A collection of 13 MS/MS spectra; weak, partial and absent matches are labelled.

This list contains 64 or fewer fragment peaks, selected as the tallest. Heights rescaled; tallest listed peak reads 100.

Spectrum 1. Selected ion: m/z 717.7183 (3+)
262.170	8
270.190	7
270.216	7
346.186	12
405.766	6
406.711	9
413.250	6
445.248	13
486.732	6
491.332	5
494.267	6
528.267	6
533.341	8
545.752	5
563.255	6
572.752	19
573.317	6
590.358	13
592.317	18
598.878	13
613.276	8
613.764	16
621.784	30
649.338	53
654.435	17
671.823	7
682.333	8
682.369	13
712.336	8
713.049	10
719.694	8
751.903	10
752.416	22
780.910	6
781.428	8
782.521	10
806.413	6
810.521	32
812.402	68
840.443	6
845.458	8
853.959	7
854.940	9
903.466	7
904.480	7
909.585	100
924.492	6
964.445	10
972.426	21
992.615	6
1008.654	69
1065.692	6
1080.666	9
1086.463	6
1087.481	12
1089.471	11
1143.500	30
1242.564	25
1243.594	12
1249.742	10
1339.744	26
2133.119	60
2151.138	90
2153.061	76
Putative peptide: RIGK(hib)IGVVVGNC(cam)YGFVGNR
Confidence in the match: strong
Precursor error: -4.1 ppm
Explained intensity: 62%
Cleavages seen: 12 of 18
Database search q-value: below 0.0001
Ions assigned: y3 346.186 | y4 445.248 | y5 592.317 | y6 649.338 | y7 812.402 | y7(2+) 406.711 | y8 972.426 | y9 1086.463 | y10 1143.500 | y11 1242.564 | y11(2+) 621.784 | b2 270.190 | b5 654.435 | b7 810.521 | b7(2+) 405.766 | b8 909.585 | b9 1008.654 | b10 1065.692 | b10(2+) 533.341 | b11(2+) 590.358 | b12 1339.744 | b13(2+) 751.903 | b15(2+) 853.959 | y11-17(2+) 613.276 | y13-17(2+) 712.336 | b4-18(2+) 262.170 | b15-17(2+) 845.458 | a7 782.521 | prec 2151.138

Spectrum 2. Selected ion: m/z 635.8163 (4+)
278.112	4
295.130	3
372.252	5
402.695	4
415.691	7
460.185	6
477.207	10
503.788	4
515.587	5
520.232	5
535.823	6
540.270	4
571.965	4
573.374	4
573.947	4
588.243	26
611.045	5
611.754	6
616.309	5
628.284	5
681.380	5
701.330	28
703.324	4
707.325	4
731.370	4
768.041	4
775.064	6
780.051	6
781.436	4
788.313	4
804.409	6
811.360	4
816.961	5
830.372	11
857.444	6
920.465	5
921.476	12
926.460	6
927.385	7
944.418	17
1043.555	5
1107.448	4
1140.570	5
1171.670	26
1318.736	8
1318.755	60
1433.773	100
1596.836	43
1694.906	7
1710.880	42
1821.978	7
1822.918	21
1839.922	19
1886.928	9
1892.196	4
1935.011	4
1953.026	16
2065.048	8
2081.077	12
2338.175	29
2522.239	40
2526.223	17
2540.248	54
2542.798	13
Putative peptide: AMQEQLENYDFTKFHSLK(hib)PK
Confidence in the match: weak
Lower-ranked matches: AMQEQLENYDFTK(hib)FHSLKPK - weak; AMQEQLENYDFTKFHSLKPK(hib) - very weak
Same sequence; the site is what is uncertain.
Ions assigned under the best match: y8(2+) 535.823 | y9 1171.670 | y10 1318.755 | y11 1433.773 | y12 1596.836 | y13 1710.880 | y14 1839.922 | y14(2+) 920.465 | y15 1953.026 | y16 2081.077 | y18 2338.175 | y18(3+) 780.051 | b4 460.185 | b5 588.243 | b6 701.330 | b7 830.372 | b8 944.418 | b15(3+) 628.284 | y14-17 1822.918 | y15-18 1935.011 | b8-17 927.385 | prec 2540.248 | internal NY 278.112

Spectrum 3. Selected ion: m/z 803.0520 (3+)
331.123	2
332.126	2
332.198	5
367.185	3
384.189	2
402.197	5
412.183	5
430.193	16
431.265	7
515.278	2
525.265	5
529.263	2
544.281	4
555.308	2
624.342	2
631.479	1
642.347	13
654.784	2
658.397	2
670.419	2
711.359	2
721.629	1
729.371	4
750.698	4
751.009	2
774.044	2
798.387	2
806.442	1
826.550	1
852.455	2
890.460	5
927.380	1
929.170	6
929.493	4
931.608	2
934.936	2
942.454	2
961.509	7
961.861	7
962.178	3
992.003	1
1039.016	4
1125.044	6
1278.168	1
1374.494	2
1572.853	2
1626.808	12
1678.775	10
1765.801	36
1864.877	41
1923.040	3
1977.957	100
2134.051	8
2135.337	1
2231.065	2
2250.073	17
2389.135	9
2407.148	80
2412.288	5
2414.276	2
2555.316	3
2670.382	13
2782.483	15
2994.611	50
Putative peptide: SADGVIVSGVK(hib)DVDDFFEHER
Confidence in the match: weak
Ions assigned: y10(2+) 654.784 | y13 1678.775 | y14 1765.801 | y15 1864.877 | y16 1977.957 | y17(2+) 1039.016 | y18 2134.051 | y19(2+) 1125.044 | y20(3+) 774.044 | b4 331.123 | b5 430.193 | b7 642.347 | b8 729.371 | y19-18 2231.065 | b5-18 412.183 | b6-18 525.265 | b7-18 624.342 | a5 402.197 | prec 2407.148

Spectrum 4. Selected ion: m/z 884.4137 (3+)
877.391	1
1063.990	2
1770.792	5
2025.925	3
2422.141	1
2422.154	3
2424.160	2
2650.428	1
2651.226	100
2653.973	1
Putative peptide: DNPK(lac)VVHAFDMEDLGDKAVYC(cam)R
Confidence in the match: very weak
Lower-ranked matches: DNPKVVHAFDMEDLGDK(lac)AVYC(cam)R - very weak
Same sequence; the site is what is uncertain.
Ions assigned under the best match: y17 2025.925 | y20 2422.154 | prec 2651.226

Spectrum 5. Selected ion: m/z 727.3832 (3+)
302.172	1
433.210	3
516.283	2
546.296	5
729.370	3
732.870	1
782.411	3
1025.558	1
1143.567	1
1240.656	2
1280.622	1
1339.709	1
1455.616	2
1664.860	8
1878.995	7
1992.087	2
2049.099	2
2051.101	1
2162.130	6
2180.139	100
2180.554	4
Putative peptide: MGIK(hib)TVAIHSDVDASSVHVK
Confidence in the match: weak
Ions assigned: y11 1143.567 | y12 1280.622 | y14(2+) 732.870 | y15(2+) 782.411 | y16 1664.860 | y17 1878.995 | y18 1992.087 | y19 2049.099 | b4 516.283 | prec 2180.139

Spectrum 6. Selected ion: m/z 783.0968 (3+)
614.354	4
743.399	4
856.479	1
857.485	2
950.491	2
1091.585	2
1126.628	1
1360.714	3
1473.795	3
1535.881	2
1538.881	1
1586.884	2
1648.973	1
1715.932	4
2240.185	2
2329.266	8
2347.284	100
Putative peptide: EPEK(hib)EIRPALELLEPIEQK
Confidence in the match: very weak
Ions assigned: y5 614.354 | y6 743.399 | y7 856.479 | y13 1535.881 | y14 1648.973 | b7-18 950.491 | b11-18 1360.714 | b12-18 1473.795 | b13-18 1586.884 | b14-18 1715.932 | prec 2347.284

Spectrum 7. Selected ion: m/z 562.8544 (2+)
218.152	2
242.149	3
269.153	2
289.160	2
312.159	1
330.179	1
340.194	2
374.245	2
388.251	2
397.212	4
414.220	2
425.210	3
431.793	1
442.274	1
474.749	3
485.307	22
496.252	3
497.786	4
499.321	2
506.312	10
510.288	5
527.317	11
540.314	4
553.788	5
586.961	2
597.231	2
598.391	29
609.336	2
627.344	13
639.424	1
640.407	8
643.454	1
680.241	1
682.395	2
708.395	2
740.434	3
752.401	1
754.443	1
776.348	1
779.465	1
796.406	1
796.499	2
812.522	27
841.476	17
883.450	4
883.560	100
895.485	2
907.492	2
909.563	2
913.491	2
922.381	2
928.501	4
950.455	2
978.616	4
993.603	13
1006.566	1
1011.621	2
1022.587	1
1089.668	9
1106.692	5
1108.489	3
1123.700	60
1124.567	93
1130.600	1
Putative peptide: IQAK(hib)LPGIAK
Confidence in the match: strong
Precursor error: -2.0 ppm
Explained intensity: 42%
Cleavages seen: 7 of 9
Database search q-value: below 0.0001
Ions assigned: y2 218.152 | y4 388.251 | y5 485.307 | y6 598.391 | y7 812.522 | y8 883.560 | y9 1011.621 | y9(2+) 506.312 | b2 242.149 | b4 527.317 | b5 640.407 | b4-17 510.288 | a4 499.321

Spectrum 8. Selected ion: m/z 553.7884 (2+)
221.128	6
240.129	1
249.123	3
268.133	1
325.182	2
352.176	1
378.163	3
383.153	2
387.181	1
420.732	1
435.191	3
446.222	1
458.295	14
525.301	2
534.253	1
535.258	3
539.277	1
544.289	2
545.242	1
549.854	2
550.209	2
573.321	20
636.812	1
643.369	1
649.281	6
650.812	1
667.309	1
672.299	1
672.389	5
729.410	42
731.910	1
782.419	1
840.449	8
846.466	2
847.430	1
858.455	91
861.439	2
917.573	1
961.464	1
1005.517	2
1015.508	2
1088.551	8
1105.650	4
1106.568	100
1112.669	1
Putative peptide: TFEGVDPK(hib)K
Confidence in the match: moderate
Lower-ranked matches: TFEGVDPKK(hib) - very weak
Same sequence; the site is what is uncertain.
Ions assigned under the best match: y3 458.295 | y4 573.321 | y5 672.389 | y6 729.410 | y7 858.455 | y8 1005.517 | b2 249.123 | b3 378.163 | b5 534.253 | b6 649.281 | y7-18 840.449 | a2 221.128 | prec 1106.568

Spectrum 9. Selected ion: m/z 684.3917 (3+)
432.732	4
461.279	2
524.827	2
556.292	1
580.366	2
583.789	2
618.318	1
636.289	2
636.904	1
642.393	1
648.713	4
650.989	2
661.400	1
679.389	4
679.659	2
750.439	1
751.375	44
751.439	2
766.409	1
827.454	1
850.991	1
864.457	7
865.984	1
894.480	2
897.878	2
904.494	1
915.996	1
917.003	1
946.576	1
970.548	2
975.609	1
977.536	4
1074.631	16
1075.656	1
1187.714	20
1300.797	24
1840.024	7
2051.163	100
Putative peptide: IVK(cm)THLPVQLLPSSFWK
Confidence in the match: very weak
Ions assigned: y6 751.375 | y7 864.457 | y7(2+) 432.732 | y8 977.536 | b6 750.439 | b8 946.576 | b9 1074.631 | b10 1187.714 | b11 1300.797 | b11-17(2+) 642.393 | b15-18(2+) 850.991 | prec 2051.163

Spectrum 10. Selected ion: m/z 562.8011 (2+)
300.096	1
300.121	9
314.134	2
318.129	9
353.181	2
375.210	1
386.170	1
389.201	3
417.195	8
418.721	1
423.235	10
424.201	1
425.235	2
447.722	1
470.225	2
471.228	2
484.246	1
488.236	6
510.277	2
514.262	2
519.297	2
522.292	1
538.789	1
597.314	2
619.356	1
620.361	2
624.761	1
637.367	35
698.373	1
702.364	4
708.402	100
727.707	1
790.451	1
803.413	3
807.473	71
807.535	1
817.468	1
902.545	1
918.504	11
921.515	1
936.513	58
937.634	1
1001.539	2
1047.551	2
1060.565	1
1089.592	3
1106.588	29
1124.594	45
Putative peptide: STEVAK(hib)TFR
Confidence in the match: strong
Precursor error: +0.3 ppm
Explained intensity: 84%
Cleavages seen: 6 of 8
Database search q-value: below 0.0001
Ions assigned: y3 423.235 | y4 637.367 | y5 708.402 | y6 807.473 | y7 936.513 | b3 318.129 | b4 417.195 | b5 488.236 | b6 702.364 | b7 803.413 | y4-18 619.356 | y6-17 790.451 | y7-18 918.504 | y8-18(2+) 510.277 | b3-18 300.121 | b5-18 470.225 | a4 389.201 | prec 1124.594

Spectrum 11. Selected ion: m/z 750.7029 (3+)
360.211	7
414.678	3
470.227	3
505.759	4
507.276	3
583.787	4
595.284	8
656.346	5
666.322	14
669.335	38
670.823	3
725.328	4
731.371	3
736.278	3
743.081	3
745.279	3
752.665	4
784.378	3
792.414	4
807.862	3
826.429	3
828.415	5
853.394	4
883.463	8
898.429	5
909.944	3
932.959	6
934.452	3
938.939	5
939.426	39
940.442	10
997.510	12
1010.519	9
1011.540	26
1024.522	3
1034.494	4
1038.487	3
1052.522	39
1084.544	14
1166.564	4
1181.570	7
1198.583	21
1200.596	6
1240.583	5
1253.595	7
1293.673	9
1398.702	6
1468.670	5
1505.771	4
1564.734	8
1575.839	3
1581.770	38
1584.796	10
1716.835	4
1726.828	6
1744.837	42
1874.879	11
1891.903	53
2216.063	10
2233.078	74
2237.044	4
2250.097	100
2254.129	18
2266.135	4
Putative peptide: HTLDGAAC(cam)LLNSNK(hib)YFPSR
Confidence in the match: strong
Precursor error: -1.3 ppm
Explained intensity: 59%
Cleavages seen: 10 of 18
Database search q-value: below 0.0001
Ions assigned: y5 669.335 | y6 883.463 | y7 997.510 | y8 1084.544 | y9 1198.583 | y10(2+) 656.346 | y12 1584.796 | y13(2+) 828.415 | b6 595.284 | b7 666.322 | b9(2+) 470.227 | b10 1052.522 | b11 1166.564 | b11(2+) 583.787 | b12 1253.595 | b14 1581.770 | b15 1744.837 | b16 1891.903 | y9-17 1181.570 | y12-17(2+) 784.378 | b14-17 1564.734 | b16-17 1874.879 | a10 1024.522 | a15 1716.835 | prec 2250.097

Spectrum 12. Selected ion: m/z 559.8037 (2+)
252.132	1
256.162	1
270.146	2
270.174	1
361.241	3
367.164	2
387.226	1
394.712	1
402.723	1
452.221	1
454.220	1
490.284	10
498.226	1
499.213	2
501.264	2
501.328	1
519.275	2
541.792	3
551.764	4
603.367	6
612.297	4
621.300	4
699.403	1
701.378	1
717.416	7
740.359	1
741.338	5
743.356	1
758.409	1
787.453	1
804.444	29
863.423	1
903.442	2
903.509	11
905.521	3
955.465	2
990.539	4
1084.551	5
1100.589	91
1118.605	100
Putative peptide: QSVSNLEK(hib)K
Confidence in the match: strong
Precursor error: -4.5 ppm
Explained intensity: 58%
Cleavages seen: 7 of 8
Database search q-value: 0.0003
Ions assigned: y2 361.241 | y3 490.284 | y4 603.367 | y5 717.416 | y6 804.444 | y6(2+) 402.723 | y7 903.509 | y8 990.539 | y5-18 699.403 | b5-18 498.226 | b5-17 499.213 | b6-17 612.297 | b7-18 740.359 | b7-17 741.338 | b8-17 955.465 | prec 1118.605

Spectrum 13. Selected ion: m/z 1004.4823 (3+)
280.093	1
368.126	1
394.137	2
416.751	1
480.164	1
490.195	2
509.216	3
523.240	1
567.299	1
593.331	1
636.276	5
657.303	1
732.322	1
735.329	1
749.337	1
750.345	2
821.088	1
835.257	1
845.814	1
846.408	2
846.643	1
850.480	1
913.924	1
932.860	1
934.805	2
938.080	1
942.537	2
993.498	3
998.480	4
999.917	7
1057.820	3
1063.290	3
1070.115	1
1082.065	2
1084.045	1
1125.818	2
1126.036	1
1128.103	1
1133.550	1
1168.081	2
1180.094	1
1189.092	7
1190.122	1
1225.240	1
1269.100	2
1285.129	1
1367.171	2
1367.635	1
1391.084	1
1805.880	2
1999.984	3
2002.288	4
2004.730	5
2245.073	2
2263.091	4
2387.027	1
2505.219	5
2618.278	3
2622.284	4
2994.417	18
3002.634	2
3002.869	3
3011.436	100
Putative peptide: VAHAK(hib)EENLSMHQMLDQTLLELNNM(ox)
Confidence in the match: very weak
Ions assigned: y2 280.093 | y3 394.137 | y5 636.276 | y6 749.337 | b5 593.331 | b15 1805.880 | b19 2263.091 | b21 2505.219 | b22 2618.278 | y4-17 490.195 | y6-17 732.322 | b19-18 2245.073 | b20-17(2+) 1180.094 | prec-18(3+) 998.480

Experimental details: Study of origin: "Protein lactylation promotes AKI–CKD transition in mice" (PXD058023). Sample from Mus musculus. enzyme=trypsin. For these measurements the instrument was timsTOF Pro. The peak lists were processed by MaxQuant, which moves fragments of known charge to their 1+ m/z.